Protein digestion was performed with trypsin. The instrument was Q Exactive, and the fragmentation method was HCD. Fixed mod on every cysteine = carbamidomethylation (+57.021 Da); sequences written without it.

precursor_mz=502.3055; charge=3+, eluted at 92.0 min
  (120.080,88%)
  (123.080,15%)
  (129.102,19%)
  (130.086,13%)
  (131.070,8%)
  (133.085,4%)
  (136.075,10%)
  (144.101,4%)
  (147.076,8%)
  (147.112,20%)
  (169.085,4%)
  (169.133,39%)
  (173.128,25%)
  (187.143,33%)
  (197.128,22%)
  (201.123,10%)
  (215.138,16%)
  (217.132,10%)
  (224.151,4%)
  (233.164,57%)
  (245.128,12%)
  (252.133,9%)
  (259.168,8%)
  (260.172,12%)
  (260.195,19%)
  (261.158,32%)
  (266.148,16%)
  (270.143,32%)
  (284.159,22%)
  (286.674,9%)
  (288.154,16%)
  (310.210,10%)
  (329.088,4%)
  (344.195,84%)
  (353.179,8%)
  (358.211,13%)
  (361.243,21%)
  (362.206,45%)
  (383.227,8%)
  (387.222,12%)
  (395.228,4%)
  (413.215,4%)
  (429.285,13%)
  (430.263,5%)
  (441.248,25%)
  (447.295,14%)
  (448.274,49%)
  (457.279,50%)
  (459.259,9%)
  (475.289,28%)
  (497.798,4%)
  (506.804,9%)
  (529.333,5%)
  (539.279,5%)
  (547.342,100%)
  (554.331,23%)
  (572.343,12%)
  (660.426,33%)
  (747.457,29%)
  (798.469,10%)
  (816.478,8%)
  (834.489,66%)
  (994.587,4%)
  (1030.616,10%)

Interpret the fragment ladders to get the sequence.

The precursor sits at m/z 502.3055 with charge 3+, so the neutral mass is 1503.895 Da.

y ladder as read from the C-terminus, with water plus a proton (19.018) as the base:
y1 147.112: +128.094 = K
y2 260.195: +113.083 = L/I
y3 361.243: +101.048 = T
y4 448.274: +87.031 = S
y5 547.342: +99.068 = V
y6 660.426: +113.084 = L/I
y7 747.457: +87.031 = S
y8 834.489: +87.032 = S
y10 1030.616: +196.127 = a mass that would fit P + V
MH+ exceeds the last y ion by 474.29, corresponding to a gap, left open

b series, read from the N-terminus, beginning at a proton (1.007):
b2 261.158: +260.151 = a mass that would fit F + L/I
b3 362.206: +101.048 = T
b4 475.289: +113.083 = L/I
b5 572.343: +97.054 = P

Across the two ladders, b 572.343 to the complement of y 834.489: 99.08 = V

Partial sequence: [260.151]TLPVSSLVSTLK. Each L may be isoleucine.

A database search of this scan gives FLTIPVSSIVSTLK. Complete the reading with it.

Gap 260.151 -> FL (260.152)
The peptide's calculated mass is 1503.891 Da.

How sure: very high
Peaks accounted for: 120.080: imm F, 129.102: y1-H2O, 130.086: y1-NH3, 147.112: y1, 169.133: PV-CO internal, 173.128: SI-CO internal, 187.143: LT-CO internal, 197.128: PV internal, 201.123: SI internal, 215.138: LT internal, 233.164: a2, 260.195: y2, 261.158: b2, 266.148: PVS-H2O internal, 270.143: SSI-H2O internal, 284.159: PVS internal, 288.154: SSI internal, 310.210: IPV internal, 344.195: b3-H2O, 361.243: y3, 362.206: b3, 387.222: VSSI internal, 430.263: y4-H2O, 447.295: a4, 448.274: y4, 457.279: b4-H2O, 475.289: b4, 506.804: y10-H2O++, 529.333: y5-H2O, 547.342: y5, 554.331: b5-H2O, 572.343: b5, 660.426: y6, 747.457: y7, 816.478: y8-H2O, 834.489: y8, 1030.616: y10